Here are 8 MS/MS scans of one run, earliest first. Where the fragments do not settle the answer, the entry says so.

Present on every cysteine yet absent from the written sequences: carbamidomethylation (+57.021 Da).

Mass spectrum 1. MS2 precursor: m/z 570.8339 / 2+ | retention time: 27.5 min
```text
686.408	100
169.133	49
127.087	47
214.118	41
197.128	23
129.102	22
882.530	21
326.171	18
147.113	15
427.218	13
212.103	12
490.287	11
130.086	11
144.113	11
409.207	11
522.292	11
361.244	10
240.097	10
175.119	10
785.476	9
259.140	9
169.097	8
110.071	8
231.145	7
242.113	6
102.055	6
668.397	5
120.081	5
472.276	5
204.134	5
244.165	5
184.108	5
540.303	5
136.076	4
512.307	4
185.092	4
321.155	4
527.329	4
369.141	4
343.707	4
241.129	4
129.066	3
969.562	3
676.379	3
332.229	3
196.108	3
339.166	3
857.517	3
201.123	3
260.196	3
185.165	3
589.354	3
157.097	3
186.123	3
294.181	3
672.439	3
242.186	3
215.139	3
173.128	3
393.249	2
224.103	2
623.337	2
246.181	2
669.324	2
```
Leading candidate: [Carbamyl]-KSPVPVETLK - very high, 98%
Annotated peaks: imm E = 102.055 | y1-H2O = 129.102 | y1-NH3 = 130.086 | a1 = 144.113 | y1 = 147.113 | a2 = 231.145 | b2-H2O = 241.129 | b2-NH3 = 242.113 | y2-H2O = 242.186 | b2 = 259.140 | y2 = 260.196 | int PVP = 294.181 | int PVE = 326.171 | b3-NH3 = 339.166 | y6(2+) = 343.707 | y3 = 361.244 | int PVPV = 393.249 | int PVET = 427.218 | y4-H2O = 472.276 | y4 = 490.287 | int PVPVE = 522.292 | int PVETL = 540.303 | y5 = 589.354 | int PVPVET = 623.337 | y6-H2O = 668.397 | y6 = 686.408 | y7 = 785.476 | y8 = 882.530 | y9 = 969.562

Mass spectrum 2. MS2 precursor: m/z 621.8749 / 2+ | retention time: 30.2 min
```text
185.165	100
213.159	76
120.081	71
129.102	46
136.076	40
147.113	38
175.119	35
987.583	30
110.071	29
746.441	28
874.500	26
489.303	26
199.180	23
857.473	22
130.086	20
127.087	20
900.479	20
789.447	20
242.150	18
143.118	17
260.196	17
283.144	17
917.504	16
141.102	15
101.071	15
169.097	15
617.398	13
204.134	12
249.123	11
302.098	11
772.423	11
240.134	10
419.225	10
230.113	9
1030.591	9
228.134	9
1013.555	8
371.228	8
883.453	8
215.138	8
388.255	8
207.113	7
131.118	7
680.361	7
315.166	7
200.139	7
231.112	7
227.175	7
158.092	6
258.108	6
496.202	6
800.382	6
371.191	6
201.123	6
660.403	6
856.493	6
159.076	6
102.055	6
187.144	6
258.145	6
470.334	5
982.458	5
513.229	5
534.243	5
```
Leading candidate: [Carbamyl]-VLIQEKTQLK - very high, 98%
Annotated peaks: imm Q = 101.071 | imm E = 102.055 | y1-H2O = 129.102 | y1-NH3 = 130.086 | y1 = 147.113 | y2 = 260.196 | int IQE = 371.191 | y3-NH3 = 371.228 | y3 = 388.255 | y4 = 489.303 | y5 = 617.398 | y6 = 746.441 | y7-H2O = 856.493 | y7-NH3 = 857.473 | y7 = 874.500 | y8 = 987.583

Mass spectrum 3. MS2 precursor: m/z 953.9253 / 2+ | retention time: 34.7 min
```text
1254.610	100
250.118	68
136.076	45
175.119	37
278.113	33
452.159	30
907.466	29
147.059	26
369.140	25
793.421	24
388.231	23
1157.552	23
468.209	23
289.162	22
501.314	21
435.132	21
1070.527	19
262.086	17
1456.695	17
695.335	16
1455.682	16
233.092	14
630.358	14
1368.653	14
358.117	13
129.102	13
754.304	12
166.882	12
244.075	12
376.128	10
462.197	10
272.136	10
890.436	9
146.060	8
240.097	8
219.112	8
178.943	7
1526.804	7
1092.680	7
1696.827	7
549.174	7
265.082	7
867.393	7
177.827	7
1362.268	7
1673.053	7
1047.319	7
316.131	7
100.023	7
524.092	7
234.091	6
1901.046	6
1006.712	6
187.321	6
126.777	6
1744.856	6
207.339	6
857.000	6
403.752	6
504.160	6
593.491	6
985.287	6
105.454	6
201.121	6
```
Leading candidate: [Carbamyl]-NYMSNPSYNYEIVNR - very high, 99%
Annotated peaks: imm Y = 136.076 | y1 = 175.119 | int YN-CO = 250.118 | y2-NH3 = 272.136 | int YN = 278.113 | y2 = 289.162 | y3 = 388.231 | b3-NH3 = 435.132 | b3 = 452.159 | int NPSY = 462.197 | y4 = 501.314 | y5 = 630.358 | int PSYNYE = 754.304 | y6 = 793.421 | y7-NH3 = 890.436 | y7 = 907.466 | y8 = 1070.527 | y9 = 1157.552 | y10 = 1254.610 | y11 = 1368.653 | y12 = 1455.682 | y12+i = 1456.695

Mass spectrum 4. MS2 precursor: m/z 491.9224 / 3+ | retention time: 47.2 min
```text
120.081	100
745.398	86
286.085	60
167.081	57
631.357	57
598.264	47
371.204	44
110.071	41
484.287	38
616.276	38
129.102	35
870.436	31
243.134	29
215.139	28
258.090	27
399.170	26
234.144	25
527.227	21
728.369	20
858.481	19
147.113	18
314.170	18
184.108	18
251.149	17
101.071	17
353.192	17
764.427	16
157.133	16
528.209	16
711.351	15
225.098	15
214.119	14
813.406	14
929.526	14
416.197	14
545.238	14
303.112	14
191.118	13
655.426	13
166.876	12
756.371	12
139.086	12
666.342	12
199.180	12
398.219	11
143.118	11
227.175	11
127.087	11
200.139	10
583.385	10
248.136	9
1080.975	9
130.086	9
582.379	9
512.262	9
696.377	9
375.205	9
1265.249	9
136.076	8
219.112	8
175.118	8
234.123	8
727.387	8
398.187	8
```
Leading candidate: [Carbamyl]-QMLEALNFLHSK - very high, 99%
Annotated peaks: imm Q = 101.071 | imm H = 110.071 | imm F = 120.081 | y1-H2O = 129.102 | y1-NH3 = 130.086 | y1 = 147.113 | int LE-CO = 215.139 | int HS = 225.098 | y2 = 234.144 | int LE = 243.134 | int LH = 251.149 | b2-NH3 = 286.085 | b2 = 303.112 | int LEA = 314.170 | y3-H2O = 353.192 | y3 = 371.204 | int LNF = 375.205 | b3-H2O = 398.187 | int FLH = 398.219 | b3-NH3 = 399.170 | b3 = 416.197 | y4 = 484.287 | int NFLH = 512.262 | b4-H2O = 527.227 | b4-NH3 = 528.209 | b4 = 545.238 | b5-H2O = 598.264 | b5 = 616.276 | y5 = 631.357 | b6-H2O = 711.351 | y6-H2O = 727.387 | y6-NH3 = 728.369 | y6 = 745.398 | y7 = 858.481 | y8 = 929.526

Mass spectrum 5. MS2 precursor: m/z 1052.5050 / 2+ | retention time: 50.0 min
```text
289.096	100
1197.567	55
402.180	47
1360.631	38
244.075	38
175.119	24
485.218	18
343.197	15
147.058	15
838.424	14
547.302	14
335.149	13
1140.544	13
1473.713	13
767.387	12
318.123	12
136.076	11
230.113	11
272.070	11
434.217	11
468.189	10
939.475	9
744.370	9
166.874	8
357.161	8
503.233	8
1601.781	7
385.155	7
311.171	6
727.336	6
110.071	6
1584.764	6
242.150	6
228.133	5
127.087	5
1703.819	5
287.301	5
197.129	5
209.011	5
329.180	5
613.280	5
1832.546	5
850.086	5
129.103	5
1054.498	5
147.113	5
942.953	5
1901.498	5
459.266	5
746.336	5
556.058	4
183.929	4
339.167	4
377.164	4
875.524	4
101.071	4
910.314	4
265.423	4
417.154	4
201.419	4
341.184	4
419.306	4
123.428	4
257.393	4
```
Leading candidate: [Carbamyl]-MNLTQLYGSNTAGYIVCR - very high, 99%
Annotated peaks: imm Q = 101.071 | imm Y = 136.076 | a1 = 147.058 | y1 = 175.119 | int NL = 228.133 | int TQ = 230.113 | int QL = 242.150 | b2-NH3 = 272.070 | b2 = 289.096 | int NLT-H2O = 311.171 | y2-NH3 = 318.123 | int NLT = 329.180 | y2 = 335.149 | int LTQ = 343.197 | b3-NH3 = 385.155 | b3 = 402.180 | y3 = 434.217 | b4-H2O = 485.218 | b4 = 503.233 | y4 = 547.302 | b5-H2O = 613.280 | b6 = 744.370 | y6 = 767.387 | y7 = 838.424 | y8 = 939.475 | y10 = 1140.544 | y11 = 1197.567 | y12 = 1360.631 | y13 = 1473.713 | y14 = 1601.781

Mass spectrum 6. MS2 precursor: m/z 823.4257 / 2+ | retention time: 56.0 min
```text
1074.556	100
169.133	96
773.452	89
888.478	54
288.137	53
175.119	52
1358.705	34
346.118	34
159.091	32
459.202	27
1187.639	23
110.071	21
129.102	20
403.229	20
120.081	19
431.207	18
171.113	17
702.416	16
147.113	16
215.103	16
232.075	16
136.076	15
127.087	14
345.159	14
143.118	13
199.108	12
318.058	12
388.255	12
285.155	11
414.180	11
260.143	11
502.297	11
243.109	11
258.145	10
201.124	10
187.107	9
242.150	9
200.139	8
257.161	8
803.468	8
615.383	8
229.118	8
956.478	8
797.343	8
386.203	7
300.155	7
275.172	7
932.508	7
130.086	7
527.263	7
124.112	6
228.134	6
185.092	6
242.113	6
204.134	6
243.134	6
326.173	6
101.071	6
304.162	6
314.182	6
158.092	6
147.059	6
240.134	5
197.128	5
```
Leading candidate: [Carbamyl]-IMGNIWDASLVVER - very high, 99%
Annotated peaks: a1 = 129.102 | y1-NH3 = 158.092 | imm W = 159.091 | y1 = 175.119 | int NI-CO = 200.139 | int SL = 201.124 | int NI = 228.134 | int VE = 229.118 | a2 = 260.143 | int GNI = 285.155 | b2 = 288.137 | y2 = 304.162 | b3 = 345.159 | y3-NH3 = 386.203 | y3 = 403.229 | a4 = 431.207 | b4 = 459.202 | y4 = 502.297 | y5 = 615.383 | y6 = 702.416 | y7 = 773.452 | y8 = 888.478 | y9 = 1074.556 | y10 = 1187.639 | y12 = 1358.705

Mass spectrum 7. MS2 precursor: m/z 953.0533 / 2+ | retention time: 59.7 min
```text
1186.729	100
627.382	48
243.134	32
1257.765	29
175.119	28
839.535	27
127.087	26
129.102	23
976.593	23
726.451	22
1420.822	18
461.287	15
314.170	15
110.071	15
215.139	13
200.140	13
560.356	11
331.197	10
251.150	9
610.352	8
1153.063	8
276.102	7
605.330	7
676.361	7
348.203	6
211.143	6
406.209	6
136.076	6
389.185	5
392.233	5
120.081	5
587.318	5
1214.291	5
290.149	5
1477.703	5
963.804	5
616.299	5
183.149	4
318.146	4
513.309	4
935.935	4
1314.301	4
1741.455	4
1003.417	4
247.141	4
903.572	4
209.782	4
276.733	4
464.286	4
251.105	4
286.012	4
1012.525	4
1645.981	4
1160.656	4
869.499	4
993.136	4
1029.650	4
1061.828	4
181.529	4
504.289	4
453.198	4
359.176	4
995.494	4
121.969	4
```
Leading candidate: [Carbamyl]-LEAKYAPLHLVPLIER - low, 55% or LEAK[Carbamyl]YAPLHLVPLIER - low, 45%
Same sequence; the site is what is uncertain.
Annotated peaks for the first candidate: imm H = 110.071 | a1 = 129.102 | imm Y = 136.076 | y1 = 175.119 | int PL-CO = 183.149 | int AK = 200.140 | int PL = 211.143 | int IE-CO = 215.139 | int IE = 243.134 | int LH = 251.150 | int PLH = 348.203 | int PLHL = 461.287 | int PLHLV = 560.356 | y5-NH3 = 610.352 | y5 = 627.382 | y6 = 726.451 | y7 = 839.535 | y8 = 976.593 | y10 = 1186.729 | y11 = 1257.765 | y12 = 1420.822

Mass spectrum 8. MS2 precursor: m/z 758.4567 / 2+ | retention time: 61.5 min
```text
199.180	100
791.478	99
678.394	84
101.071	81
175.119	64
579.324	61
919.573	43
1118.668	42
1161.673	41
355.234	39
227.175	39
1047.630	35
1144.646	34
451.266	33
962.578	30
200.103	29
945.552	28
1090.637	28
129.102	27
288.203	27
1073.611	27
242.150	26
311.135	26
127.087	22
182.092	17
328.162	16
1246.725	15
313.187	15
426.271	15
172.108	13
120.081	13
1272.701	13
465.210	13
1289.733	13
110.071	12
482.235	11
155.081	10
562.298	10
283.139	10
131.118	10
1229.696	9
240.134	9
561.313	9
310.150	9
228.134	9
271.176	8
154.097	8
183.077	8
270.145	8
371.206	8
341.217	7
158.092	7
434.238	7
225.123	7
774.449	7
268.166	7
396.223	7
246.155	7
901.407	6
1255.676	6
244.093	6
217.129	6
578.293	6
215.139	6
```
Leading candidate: LLQAQK[Carbamyl]LVQYLR - very high, 99%
Annotated peaks: imm Q = 101.071 | y1-NH3 = 158.092 | int QA-CO = 172.108 | y1 = 175.119 | a2 = 199.180 | int QA = 200.103 | b2 = 227.175 | int VQ = 228.134 | int LQ = 242.150 | y2-NH3 = 271.176 | y2 = 288.203 | int LQA = 313.187 | int QAQ = 328.162 | int LVQ = 341.217 | b3 = 355.234 | int AQK[Carbamyl] = 371.206 | b4 = 426.271 | y3-NH3 = 434.238 | y3 = 451.266 | y4-H2O = 561.313 | y4-NH3 = 562.298 | y4 = 579.324 | y5 = 678.394 | y6-NH3 = 774.449 | y6 = 791.478 | b8-H2O = 919.573 | y7-NH3 = 945.552 | y7 = 962.578 | b9-H2O = 1047.630 | y8-NH3 = 1073.611 | y8 = 1090.637 | y9-NH3 = 1144.646 | y9 = 1161.673 | y10-NH3 = 1272.701 | y10 = 1289.733

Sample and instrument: The sample was prepared from Homo sapiens. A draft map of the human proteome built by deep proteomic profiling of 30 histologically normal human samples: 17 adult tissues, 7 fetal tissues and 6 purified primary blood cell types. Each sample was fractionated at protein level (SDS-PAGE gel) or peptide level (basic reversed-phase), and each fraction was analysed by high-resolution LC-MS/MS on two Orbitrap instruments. Conditions of this sample: clinical group: histologically normal; time: adult; material: CD4+ T cells; extract: SDS-PAGE gel protein fractionation; method: gel fractionation, LTQ Orbitrap Velos; fraction: 37. Proteins were proteolysed with trypsin. Fragmentation was carried out by HCD.